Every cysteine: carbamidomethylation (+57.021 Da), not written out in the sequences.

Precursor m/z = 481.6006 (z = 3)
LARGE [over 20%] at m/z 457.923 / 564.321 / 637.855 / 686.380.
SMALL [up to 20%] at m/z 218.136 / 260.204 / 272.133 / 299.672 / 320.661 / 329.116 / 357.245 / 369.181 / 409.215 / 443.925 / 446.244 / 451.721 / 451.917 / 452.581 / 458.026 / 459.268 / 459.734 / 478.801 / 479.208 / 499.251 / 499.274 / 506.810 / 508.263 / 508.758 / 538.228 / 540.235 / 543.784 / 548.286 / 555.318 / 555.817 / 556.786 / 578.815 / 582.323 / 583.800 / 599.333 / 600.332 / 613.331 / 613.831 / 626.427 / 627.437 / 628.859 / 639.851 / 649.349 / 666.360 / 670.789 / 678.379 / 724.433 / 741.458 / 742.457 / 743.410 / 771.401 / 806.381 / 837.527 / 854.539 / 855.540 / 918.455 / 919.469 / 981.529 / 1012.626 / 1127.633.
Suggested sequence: APFDGTIDRIPLK (confident, 99%)
Mods: none
Formula: C66H107N17O19
Calculated monoisotopic mass: 1441.7929 Da
Error: -9.0 ppm
Matched intensity: 70%
Bonds covered: 8 of 12
Measured neutral mass: 1441.780 Da
Annotation:
- y12+++, 457.923
- y11++, 637.855
- y12++, 686.380
- y10++, 564.321
- y9++, 506.810
- y3+, 357.245
- b10++, 543.784
- y10+, 1127.633
- y6-NH3+, 724.433
- y7+, 854.539
- y6+, 741.458
- y5+, 626.427
- y10-H2O++, 555.318
- internal DR, 272.133

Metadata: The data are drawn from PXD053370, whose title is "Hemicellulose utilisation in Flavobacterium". Sample: Flavobacterium sp. F52. Sample conditions: material: whole cells; medium: minimal A medium with glucose. Proteins were proteolysed with trypsin. The instrument used was Orbitrap Fusion.